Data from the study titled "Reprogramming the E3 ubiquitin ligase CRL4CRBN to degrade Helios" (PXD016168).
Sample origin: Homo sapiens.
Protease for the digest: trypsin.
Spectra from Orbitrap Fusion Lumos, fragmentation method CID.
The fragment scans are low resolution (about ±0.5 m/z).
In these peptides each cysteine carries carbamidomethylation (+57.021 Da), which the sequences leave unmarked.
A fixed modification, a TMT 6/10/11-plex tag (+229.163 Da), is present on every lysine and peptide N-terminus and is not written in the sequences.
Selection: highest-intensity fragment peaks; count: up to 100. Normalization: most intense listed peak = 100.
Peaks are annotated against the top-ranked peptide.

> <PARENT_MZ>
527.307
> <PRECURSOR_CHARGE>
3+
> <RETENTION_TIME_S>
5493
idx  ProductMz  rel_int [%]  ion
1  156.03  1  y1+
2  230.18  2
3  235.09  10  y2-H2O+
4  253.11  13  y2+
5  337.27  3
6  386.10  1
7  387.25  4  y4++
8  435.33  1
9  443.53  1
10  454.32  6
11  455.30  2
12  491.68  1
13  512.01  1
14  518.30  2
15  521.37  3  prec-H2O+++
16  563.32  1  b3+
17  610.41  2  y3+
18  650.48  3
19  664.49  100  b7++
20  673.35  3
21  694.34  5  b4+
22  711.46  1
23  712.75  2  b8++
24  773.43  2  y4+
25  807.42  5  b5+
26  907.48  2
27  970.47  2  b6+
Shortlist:
  LYGMIYKPH, probability 85%
  LYGMLYKPH, probability 10%
I/L variants: identical fragment masses.
Chemical formula: C70[13C]8H120N14[15N]2O16S
Calculated monoisotopic mass: 1578.8998 Da
Specificity: one end was not made by the enzyme
Order not shown by the fragments: L1-G3